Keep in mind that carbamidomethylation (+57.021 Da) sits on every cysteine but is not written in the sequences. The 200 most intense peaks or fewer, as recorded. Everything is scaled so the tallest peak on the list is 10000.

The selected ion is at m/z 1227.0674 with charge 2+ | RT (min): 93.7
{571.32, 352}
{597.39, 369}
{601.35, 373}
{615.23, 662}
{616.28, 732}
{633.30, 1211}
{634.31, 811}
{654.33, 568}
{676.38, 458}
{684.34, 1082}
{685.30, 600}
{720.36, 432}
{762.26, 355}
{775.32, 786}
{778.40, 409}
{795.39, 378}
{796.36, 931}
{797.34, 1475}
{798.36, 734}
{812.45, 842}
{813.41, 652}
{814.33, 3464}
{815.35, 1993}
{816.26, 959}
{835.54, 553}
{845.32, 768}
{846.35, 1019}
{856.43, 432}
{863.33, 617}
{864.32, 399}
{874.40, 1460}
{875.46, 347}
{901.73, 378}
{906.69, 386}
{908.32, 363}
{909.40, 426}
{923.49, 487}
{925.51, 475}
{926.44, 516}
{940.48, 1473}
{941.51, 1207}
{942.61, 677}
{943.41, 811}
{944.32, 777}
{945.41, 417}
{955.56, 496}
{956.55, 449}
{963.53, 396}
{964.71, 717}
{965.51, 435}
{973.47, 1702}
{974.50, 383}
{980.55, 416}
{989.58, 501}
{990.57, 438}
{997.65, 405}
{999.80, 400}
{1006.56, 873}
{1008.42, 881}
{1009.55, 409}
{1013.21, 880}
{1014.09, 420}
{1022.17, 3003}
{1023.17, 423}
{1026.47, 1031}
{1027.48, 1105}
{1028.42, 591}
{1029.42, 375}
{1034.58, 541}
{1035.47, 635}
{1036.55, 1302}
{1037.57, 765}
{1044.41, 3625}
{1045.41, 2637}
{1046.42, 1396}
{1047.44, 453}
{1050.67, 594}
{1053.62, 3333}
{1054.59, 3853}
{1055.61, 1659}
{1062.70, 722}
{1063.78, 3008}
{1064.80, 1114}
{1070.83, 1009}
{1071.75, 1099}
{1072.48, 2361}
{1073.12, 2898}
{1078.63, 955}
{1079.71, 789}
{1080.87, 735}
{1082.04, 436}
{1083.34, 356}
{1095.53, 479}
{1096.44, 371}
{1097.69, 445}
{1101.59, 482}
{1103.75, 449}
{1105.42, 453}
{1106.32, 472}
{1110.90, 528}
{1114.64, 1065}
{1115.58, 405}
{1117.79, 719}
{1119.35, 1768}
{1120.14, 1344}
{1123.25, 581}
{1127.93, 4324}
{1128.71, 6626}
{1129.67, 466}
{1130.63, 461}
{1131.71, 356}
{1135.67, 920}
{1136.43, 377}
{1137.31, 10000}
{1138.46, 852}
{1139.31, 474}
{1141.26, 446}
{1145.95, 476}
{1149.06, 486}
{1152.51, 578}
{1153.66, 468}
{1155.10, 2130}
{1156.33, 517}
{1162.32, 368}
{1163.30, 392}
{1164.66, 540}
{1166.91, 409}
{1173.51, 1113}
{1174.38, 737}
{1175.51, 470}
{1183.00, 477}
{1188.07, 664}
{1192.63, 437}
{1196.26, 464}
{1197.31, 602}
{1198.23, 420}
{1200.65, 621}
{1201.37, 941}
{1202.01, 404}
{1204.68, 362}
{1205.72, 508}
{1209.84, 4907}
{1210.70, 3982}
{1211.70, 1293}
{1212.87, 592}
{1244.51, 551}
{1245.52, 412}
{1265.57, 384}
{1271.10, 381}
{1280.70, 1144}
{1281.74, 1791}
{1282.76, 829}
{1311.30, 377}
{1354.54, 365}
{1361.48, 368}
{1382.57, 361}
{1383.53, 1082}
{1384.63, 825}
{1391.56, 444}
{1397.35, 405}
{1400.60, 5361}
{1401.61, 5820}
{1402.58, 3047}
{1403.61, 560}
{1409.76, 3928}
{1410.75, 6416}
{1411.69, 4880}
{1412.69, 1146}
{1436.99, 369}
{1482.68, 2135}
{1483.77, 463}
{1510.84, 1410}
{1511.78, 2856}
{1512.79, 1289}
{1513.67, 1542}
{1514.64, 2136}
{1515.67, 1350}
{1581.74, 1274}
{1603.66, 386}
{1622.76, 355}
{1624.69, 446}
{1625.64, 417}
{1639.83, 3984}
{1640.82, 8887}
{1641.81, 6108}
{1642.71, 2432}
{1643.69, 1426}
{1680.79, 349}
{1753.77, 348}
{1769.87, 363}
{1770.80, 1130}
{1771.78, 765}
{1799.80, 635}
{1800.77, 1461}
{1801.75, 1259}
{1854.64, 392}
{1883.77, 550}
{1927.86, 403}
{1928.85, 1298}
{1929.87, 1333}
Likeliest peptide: ALEEQLQQIRAETECQNTEY
Confidence: very high
Runners-up: n/a
Monoisotopic mass: 2452.1176 Da
Mass error: +1.1 ppm
Share of listed intensity explained: 25%
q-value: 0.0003
Cleavage: one end was not made by the enzyme
Residues whose order the peaks leave open: A1-Q5, N17-Y20
Matched peaks: b5 571.32, y5 654.33, b6 684.34, b6 M+1 685.30, b7-17 795.39, y6-18 796.36, y6-17 797.34, y6-17 M+1 798.36, b7 812.45, y6 814.33, y6 M+1 815.35, b8-17 923.49, b8 940.48, y7 943.41, y8-17 1027.48, y8-17 M+1 1028.42, b9-18 1035.47, b9-17 1036.55, b9-17 M+1 1037.57, y8 1044.41, y8 M+1 1045.41, b9 1053.62, y9 1173.51, y9 M+1 1174.38, b10-17 1192.63, y10 1244.51, y10 M+1 1245.52, b11 1280.70, y11-18 1382.57, y11-17 1383.53, y11-17 M+1 1384.63, y11 1400.60, y11 M+1 1401.61, b12 1409.76, b13 1510.84, y12 1513.67, y13-17 1624.69, y13-17 M+1 1625.64, b14 1639.83, y14 1769.87, b15 1799.80, b16 1927.86

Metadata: The sample under study is from Homo sapiens. Sample details: method: Orbitrap Fusion Lumos, chymotrypsin digest, CID. Enzyme used for proteolysis: chymotrypsin. Note that fragmentation was by CID. The fragment scans are low resolution (about ±0.5 m/z).